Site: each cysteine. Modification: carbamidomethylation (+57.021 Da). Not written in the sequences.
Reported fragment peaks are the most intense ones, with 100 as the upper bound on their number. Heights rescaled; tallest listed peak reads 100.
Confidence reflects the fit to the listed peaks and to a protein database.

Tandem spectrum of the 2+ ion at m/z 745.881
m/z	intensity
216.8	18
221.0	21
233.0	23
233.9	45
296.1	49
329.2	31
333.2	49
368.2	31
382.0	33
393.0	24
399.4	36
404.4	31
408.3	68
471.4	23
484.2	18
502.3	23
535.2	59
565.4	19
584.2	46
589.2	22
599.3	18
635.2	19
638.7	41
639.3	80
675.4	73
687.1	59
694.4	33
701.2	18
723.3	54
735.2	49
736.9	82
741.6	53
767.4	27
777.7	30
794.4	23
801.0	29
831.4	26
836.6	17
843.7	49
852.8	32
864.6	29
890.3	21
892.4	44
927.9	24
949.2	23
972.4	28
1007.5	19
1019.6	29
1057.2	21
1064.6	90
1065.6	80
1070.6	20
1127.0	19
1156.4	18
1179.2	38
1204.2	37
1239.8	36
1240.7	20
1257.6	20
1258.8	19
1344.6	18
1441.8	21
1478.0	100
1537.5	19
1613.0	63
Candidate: LTVLGDDELMAVSK
Assignment confidence: 0.99
Formula: C64H111N15O23S | Calculated monoisotopic mass: 1489.7698 Da | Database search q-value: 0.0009 | Source protein: Pyridoxal 5'-phosphate synthase subunit PdxS (pdxS, A0A975GRR1) | Residues: 173-186 | Protein's organism: Desulfonema magnum | Measured neutral mass: 1489.747 Da | Order not shown by the fragments: L1-T2, D7-L9
Peak assignments: 1064.6 (y10), 736.9 (prec-H2O 2+), 639.3 (y12 2+), 535.2 (y5), 333.2 (y3), 296.1 (b3-H2O), 233.9 (y2), 892.4 (y8), 404.4 (y4), 589.2 (y11 2+), 1257.6 (b12), 1007.5 (y9), 1258.8 (b12 iso1), 599.3 (b6), 1344.6 (b13), 484.2 (b5)

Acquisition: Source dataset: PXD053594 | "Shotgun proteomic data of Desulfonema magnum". organism=Desulfonema magnum str. Montpellier. The protein sample was treated with trypsin for digestion. Instrument: Bruker Daltonics amaZon series. Fragment masses are of low resolution, good to about 0.5 m/z.